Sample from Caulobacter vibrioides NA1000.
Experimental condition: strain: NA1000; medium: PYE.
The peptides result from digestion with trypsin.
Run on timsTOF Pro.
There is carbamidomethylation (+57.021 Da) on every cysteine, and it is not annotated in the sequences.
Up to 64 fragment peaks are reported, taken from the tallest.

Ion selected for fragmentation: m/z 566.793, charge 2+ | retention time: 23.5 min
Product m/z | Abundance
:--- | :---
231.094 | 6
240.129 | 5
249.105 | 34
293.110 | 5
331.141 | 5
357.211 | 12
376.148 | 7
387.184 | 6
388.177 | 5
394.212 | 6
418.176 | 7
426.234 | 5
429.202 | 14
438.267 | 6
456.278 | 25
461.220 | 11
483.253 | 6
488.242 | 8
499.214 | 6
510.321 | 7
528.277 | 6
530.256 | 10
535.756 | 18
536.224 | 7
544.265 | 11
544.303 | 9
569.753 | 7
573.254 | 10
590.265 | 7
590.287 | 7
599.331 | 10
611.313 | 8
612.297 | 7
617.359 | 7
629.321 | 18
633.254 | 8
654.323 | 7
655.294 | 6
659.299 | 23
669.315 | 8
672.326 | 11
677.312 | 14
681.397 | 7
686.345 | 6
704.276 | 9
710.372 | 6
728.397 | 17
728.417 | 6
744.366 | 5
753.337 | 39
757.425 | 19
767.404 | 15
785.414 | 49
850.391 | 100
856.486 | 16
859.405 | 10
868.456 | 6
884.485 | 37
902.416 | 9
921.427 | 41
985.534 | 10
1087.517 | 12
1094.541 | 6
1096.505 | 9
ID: LVSGVSGQGVTE [99%]
Mods: none
Chemical formula: C47H81N13O19
Monoisotopic mass: 1131.5772 Da
Explained intensity: 38%
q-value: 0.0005
Organism: Caulobacter vibrioides
Observed mass: 1131.571 Da
Order not shown by the fragments: L1-G4, G7-Q8
Explained peaks:
mz,ion
231.094,y2-18
249.105,y2
357.211,b4
387.184,y4-18
438.267,b5-18
456.278,b5
573.254,y6-17
590.287,y6
659.299,y7-18
677.312,y7
710.372,b8-18
728.397,b8
757.425,a9
767.404,b9-18
785.414,b9
856.486,a10
884.485,b10
902.416,y10-18
985.534,b11